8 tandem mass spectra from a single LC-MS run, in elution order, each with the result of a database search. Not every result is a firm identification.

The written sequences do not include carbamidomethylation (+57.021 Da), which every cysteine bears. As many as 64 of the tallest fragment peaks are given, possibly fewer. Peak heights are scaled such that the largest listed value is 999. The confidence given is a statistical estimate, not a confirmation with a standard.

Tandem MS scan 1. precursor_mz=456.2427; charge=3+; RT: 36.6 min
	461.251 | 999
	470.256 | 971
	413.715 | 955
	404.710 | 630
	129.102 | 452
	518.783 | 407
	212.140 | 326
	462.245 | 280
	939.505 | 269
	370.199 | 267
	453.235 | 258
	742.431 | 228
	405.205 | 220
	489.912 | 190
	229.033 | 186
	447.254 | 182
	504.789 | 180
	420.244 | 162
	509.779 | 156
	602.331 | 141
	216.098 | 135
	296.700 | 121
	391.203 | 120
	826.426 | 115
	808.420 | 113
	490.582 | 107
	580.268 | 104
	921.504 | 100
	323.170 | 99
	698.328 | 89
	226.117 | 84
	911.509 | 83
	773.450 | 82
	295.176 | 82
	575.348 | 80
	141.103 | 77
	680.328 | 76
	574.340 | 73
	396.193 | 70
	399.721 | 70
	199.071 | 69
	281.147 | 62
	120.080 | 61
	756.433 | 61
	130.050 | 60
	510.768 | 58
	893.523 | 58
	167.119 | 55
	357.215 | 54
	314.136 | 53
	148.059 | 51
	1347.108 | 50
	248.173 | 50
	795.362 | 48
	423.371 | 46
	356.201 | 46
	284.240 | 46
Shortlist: {"KICSLHSLPPQS": "90%"}
Mods: only the fixed ones
Mass error: -0.9 ppm
Bonds covered: 5 of 11
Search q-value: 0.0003
Source protein: ATP synthase F(0) complex subunit 8 (MT-ATP8, P03928)
Fragment annotation: 602.331 b5, 370.199 b6(2+), 826.426 b7, 413.715 b7(2+), 939.505 b8, 470.256 b8(2+), 518.783 b9(2+), 216.098 y2-H2O, 314.136 y3-NH3, 404.710 b7-H2O(2+), 405.205 b7-NH3(2+), 921.504 b8-H2O, 461.251 b8-H2O(2+), 509.779 b9-H2O(2+), 574.340 a5, 911.509 a8, 226.117 internal-PQ, 323.170 internal-PPQ

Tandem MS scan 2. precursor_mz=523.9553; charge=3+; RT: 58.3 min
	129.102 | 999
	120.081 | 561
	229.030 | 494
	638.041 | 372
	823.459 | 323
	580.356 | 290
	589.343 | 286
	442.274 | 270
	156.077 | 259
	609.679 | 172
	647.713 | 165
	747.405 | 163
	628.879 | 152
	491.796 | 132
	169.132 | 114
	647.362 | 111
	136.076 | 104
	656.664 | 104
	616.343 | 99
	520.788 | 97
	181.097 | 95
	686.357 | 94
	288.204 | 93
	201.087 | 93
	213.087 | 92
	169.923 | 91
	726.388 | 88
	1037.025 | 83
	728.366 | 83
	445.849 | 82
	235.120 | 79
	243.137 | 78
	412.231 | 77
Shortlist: {"KYGGELVPHFPARV": "60%"}
Fragment annotation: 442.274 y4, 589.343 y5, 823.459 y7, 412.231 y7(2+), 747.405 b7, 120.081 imm(F), 136.076 imm(Y)

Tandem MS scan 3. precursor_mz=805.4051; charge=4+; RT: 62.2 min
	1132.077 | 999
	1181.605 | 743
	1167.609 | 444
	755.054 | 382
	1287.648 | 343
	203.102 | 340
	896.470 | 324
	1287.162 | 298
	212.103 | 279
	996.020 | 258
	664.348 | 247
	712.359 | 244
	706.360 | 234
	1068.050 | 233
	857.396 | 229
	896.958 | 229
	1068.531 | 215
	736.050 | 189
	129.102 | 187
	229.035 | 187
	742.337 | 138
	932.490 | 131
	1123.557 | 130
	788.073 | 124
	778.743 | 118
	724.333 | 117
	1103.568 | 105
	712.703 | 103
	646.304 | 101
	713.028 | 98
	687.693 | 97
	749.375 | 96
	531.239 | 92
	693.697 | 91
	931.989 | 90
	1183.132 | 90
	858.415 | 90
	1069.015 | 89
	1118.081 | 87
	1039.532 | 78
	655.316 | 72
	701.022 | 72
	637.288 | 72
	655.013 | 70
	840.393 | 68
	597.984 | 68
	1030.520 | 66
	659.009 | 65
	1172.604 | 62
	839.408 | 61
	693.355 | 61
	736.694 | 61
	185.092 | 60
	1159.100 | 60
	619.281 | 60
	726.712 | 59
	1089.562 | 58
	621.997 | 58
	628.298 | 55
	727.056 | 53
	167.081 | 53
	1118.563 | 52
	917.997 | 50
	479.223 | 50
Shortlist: {"KELEDLVRREHASIDAQSGAGVPNPSTSASP": "90%"}
Mods: none
Mass error: -1.6 ppm
Bonds covered: 10 of 30
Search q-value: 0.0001
Source protein: NAD-dependent protein deacetylase sirtuin-2 (SIRT2, Q8IXJ6)
Fragment annotation: 203.102 y2, 646.304 y7, 857.396 y9, 896.470 b15(2+), 597.984 b15(3+), 931.989 b16(2+), 996.020 b17(2+), 664.348 b17(3+), 1039.532 b18(2+), 693.355 b18(3+), 1068.050 b19(2+), 712.359 b19(3+), 1103.568 b20(2+), 736.050 b20(3+), 1132.077 b21(2+), 755.054 b21(3+), 1181.605 b22(2+), 788.073 b22(3+), 1287.162 b24(2+), 185.092 y2-H2O, 531.239 y6-H2O, 628.298 y7-H2O, 742.337 y8-H2O, 1123.557 y13-H2O, 1030.520 b18-H2O(2+), 1172.604 b22-H2O(2+), 212.103 internal-PN, 932.490 b16(2+) isotope

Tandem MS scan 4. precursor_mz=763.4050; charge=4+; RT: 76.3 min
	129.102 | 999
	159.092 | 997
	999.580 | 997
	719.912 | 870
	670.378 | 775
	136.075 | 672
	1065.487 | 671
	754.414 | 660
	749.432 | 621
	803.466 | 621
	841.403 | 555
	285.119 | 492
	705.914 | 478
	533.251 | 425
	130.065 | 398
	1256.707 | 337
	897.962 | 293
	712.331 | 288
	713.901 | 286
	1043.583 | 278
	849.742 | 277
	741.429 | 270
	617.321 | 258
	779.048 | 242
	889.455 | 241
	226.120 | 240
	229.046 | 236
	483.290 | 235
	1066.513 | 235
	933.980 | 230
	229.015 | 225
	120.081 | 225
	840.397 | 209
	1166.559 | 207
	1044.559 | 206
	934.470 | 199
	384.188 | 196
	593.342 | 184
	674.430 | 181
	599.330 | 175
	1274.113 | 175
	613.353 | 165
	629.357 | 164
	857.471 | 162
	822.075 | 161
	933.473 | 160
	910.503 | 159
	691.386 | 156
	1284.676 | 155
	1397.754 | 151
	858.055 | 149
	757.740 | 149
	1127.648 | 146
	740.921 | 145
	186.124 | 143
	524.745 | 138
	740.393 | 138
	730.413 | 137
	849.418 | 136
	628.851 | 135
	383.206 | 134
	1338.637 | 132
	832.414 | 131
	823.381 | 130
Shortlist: {"KVVLAYEPVWAIGTGKTATPQQAQEVHE": "99%"}
Mods: none
Mass error: +1.2 ppm
Bonds covered: 14 of 27
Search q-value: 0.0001
Source protein: Triosephosphate isomerase (TPI1, P60174)
Fragment annotation: 285.119 y2, 384.188 y3, 712.331 y6, 840.397 y7, 1065.487 y9, 533.251 y9(2+), 1166.559 y10, 1338.637 y12, 841.403 y16(2+), 897.962 y17(2+), 933.473 y18(2+), 674.430 b6, 803.466 b7, 999.580 b9, 593.342 b10(2+), 1256.707 b11, 628.851 b11(2+), 713.901 b13(2+), 524.745 y9-NH3(2+), 832.414 y16-H2O(2+), 889.455 y17-NH3(2+), 186.124 internal-GK, 226.120 internal-PQ, 383.206 internal-PVW, 136.075 imm(Y), 159.092 imm(W), 629.357 b11(2+) isotope, 933.980 y18(2+) isotope

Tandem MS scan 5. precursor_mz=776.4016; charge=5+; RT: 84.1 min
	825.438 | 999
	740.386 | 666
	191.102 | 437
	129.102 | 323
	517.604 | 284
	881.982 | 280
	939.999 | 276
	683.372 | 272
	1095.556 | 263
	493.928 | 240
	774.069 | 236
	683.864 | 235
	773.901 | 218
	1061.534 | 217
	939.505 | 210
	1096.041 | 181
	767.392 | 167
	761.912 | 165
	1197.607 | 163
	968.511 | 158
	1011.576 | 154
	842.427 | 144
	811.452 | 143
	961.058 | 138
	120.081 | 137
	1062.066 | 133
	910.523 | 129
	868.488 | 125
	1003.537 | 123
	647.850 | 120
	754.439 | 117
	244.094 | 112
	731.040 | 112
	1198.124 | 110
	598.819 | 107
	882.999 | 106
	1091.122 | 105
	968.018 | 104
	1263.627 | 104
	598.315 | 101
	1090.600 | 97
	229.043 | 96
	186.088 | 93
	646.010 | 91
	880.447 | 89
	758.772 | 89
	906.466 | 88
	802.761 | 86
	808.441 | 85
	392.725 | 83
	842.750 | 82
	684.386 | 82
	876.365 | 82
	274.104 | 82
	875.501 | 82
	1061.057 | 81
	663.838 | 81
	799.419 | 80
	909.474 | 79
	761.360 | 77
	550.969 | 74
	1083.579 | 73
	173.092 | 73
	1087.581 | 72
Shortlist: {"KLVQDVANNTNEEAGDGTTTATVLARSIAKEGFEKIS": "90%"}
Mods: none
Mass error: +0.3 ppm
Bonds covered: 10 of 36
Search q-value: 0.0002
Source protein: 60 kDa heat shock protein, mitochondrial (HSPD1, P10809)
Fragment annotation: 910.523 y17(2+), 961.058 y18(2+), 1011.576 y19(2+), 1090.600 y21(2+), 808.441 y24(3+), 754.439 b7, 868.488 b8, 1083.579 b10, 1197.607 b11, 663.838 b12(2+), 120.081 imm(F)

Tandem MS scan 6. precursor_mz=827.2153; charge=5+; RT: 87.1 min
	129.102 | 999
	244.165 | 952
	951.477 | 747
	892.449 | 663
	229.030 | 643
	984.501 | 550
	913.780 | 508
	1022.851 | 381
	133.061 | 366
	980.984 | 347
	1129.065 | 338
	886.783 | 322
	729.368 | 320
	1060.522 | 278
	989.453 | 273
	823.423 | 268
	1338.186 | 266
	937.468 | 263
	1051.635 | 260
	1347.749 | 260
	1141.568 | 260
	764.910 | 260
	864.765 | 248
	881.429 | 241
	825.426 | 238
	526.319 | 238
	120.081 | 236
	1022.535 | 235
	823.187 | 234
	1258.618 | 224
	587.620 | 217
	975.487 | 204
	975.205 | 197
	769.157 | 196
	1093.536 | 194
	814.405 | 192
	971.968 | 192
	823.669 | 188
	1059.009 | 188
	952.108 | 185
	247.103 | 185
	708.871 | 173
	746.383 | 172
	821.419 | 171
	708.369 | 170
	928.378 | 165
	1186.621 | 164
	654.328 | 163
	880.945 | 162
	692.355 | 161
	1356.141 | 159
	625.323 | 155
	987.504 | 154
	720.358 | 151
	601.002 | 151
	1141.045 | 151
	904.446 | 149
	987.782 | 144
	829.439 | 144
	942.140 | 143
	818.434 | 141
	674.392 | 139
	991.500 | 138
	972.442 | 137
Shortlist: {"KQELTEKDATIASLEETNRTLTSDVANLANEKEELNN": "90%"}
Mods: none
Mass error: -1.3 ppm
Bonds covered: 10 of 36
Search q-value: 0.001
Source protein: Rho-associated protein kinase 2 (ROCK2, O75116)
Fragment annotation: 133.061 y1, 247.103 y2, 989.453 y8, 937.468 y17(2+), 729.368 b6, 708.369 b13(2+), 764.910 b14(2+), 829.439 b15(2+), 1186.621 b21(2+), 1338.186 b24(2+), 892.449 b24(3+), 972.442 y8-NH3, 720.358 y13-H2O(2+), 120.081 b2-H2O(2+), 708.871 b13(2+) isotope

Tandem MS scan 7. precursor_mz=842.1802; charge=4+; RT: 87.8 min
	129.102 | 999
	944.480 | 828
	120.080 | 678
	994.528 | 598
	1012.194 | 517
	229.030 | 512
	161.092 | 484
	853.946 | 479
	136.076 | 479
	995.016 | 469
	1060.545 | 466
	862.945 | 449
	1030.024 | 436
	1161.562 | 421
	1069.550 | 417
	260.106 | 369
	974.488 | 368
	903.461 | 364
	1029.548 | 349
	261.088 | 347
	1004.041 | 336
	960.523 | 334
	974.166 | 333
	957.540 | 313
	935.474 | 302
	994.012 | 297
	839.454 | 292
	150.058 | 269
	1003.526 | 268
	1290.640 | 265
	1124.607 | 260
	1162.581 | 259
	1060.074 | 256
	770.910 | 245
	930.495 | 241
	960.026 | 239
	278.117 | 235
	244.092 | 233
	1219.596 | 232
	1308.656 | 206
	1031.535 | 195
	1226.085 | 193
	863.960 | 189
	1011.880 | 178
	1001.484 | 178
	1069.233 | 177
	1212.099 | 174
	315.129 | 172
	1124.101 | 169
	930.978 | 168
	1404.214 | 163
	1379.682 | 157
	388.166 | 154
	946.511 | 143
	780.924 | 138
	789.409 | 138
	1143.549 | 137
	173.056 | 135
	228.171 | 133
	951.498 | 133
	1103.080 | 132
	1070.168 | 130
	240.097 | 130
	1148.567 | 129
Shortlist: {"KVEIIANDQGNRTTPSYVAFTDTERLIGDAA": "90%"}
Mods: none
Mass error: +0.5 ppm
Bonds covered: 11 of 30
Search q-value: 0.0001
Fragment annotation: 161.092 y2, 1060.545 y10, 1161.562 y11, 1308.656 y12, 1379.682 y13, 228.171 b2, 770.910 b14(2+), 862.945 b16(2+), 944.480 b17(2+), 994.012 b18(2+), 1029.548 b19(2+), 1103.080 b20(2+), 1404.214 b25(2+), 974.166 b26(3+), 315.129 y4-H2O, 1143.549 y11-H2O, 1290.640 y12-H2O, 994.528 b9-NH3, 853.946 b16-H2O(2+), 935.474 b17-H2O(2+), 173.056 internal-GD, 244.092 internal-DQ, 120.080 imm(F), 136.076 imm(Y)

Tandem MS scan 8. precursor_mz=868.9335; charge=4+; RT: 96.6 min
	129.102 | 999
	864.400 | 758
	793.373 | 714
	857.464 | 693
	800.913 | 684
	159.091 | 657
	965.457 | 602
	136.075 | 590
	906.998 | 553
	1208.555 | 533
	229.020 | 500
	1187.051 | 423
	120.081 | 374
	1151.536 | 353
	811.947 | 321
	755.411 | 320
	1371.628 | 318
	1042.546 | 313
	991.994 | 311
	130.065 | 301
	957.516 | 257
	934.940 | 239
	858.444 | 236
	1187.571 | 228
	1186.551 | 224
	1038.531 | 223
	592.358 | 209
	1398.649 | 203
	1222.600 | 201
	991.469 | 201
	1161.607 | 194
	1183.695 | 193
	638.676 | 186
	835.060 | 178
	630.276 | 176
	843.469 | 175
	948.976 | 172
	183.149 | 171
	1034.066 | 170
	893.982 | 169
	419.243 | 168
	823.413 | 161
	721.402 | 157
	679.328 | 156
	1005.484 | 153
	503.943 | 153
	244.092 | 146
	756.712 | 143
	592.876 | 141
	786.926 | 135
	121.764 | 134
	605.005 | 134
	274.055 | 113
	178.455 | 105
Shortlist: {"KVVVSNRLVTSPCCIVTSTYGWTANMERIM": "90%"}
Mods: only the fixed ones
Mass error: -2.5 ppm
Bonds covered: 13 of 29
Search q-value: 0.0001
Source protein: Heat shock protein HSP 90-alpha (HSP90AA1, P07900)
Fragment annotation: 419.243 y3, 679.328 y5, 793.373 y6, 864.400 y7, 965.457 y8, 1151.536 y9, 1208.555 y10, 1371.628 y11, 1183.695 b11, 592.358 b11(2+), 800.913 b14(2+), 857.464 b15(2+), 906.998 b16(2+), 605.005 b16(3+), 957.516 b17(2+), 638.676 b17(3+), 1161.607 b21(2+), 1042.546 b19-H2O(2+), 630.276 internal-PCCIV, 136.075 imm(Y), 159.091 imm(W)

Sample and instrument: The sample material stems from Homo sapiens. Sample conditions: material: frontal cortex; clinical group: Alzheimer's disease. Digest: Lys-N. Fragmentation by HCD; spectra measured on Orbitrap Eclipse.